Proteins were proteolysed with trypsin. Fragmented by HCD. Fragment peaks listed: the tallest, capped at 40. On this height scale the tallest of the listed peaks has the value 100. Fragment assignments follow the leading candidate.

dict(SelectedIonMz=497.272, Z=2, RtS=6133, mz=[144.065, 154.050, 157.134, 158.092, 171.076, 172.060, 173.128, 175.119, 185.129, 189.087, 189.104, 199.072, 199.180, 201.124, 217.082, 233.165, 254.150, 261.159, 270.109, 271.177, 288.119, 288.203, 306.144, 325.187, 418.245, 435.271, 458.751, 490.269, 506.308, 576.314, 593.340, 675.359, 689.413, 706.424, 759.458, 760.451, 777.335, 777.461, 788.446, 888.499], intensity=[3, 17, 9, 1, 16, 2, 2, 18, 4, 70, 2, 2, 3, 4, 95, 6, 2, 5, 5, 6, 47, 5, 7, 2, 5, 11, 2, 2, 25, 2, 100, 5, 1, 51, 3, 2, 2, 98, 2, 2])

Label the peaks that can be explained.
175.119 (y1 +R); 288.203 (y2 +L); 435.271 (y3 +F); 506.308 (y4 +A); 593.340 (y5 +S); 706.424 (y6 +L); 777.461 (y7 +A); 217.082 (b2 +SE); 288.119 (b3 +A); 158.092 (y1-NH3); 271.177 (y2-NH3); 418.245 (y3-NH3); 576.314 (y5-NH3); 759.458 (y7-H2O); 888.499 (y8-H2O); 199.072 (b2-H2O); 270.109 (b3-H2O); 189.087 (a2); 157.134 (int. AL-CO); 173.128 (int. LS-CO); 185.129 (int. AL); 201.124 (int. LS); 233.165 (int. FL-CO); 261.159 (int. FL); 306.144 (int. SAF)

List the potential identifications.
SEALSAFLR
Probability correct: 0.99

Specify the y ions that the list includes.
y1, y2, y3, y4, y5, y6 and y7.

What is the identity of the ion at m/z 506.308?
The ion at m/z 506.308 is y4, corresponding to the last 4 residues (AFLR), charge 1+.

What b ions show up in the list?
b2 and b3.